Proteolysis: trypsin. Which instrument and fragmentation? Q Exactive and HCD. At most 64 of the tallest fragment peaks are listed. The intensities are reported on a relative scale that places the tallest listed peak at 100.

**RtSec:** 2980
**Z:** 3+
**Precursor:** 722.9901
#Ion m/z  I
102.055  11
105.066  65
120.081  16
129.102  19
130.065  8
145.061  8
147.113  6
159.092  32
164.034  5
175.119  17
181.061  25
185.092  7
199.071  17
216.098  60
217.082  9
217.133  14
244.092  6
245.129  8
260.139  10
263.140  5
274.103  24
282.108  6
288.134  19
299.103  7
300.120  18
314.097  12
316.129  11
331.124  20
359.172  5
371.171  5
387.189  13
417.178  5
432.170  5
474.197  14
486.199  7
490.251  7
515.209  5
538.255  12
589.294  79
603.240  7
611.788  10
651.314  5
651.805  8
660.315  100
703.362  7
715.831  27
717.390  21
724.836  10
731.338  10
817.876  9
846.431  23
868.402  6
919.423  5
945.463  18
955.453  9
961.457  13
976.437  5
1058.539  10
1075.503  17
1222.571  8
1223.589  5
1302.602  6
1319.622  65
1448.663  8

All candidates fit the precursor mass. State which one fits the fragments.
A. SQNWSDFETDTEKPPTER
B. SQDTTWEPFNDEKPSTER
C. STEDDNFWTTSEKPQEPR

B, i.e. SQDTTWEPFNDEKPSTER. The number of matched b and y ions is 7 for A, 19 for B and 1 for C.

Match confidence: 99%
Matched peaks:
102.055  E immonium
120.081  F immonium
159.092  W immonium
175.119  y1
185.092  internal PS
199.071  b2-NH3
216.098  b2
217.082  internal DT
217.133  internal PF-CO
244.092  internal QD
245.129  internal PF
260.139  internal TW-CO
288.134  internal TW
314.097  b3-NH3
316.129  internal WE
331.124  b3
359.172  internal PFN
417.178  internal TWE
432.170  b4
474.197  internal PFND
515.209  b5-H2O
538.255  y9²⁺
589.294  y5
603.240  internal PFNDE
611.788  y10²⁺
651.314  y11-H2O²⁺
651.805  y11-NH3²⁺
660.315  y11²⁺
715.831  y12-H2O²⁺
717.390  y6
724.836  y12²⁺
731.338  internal PFNDEK
817.876  y13²⁺
846.431  y7
868.402  y14²⁺
961.457  y8
976.437  y16²⁺
1075.503  y9
1222.571  y10
1302.602  y11-NH3
1319.622  y11
1448.663  y12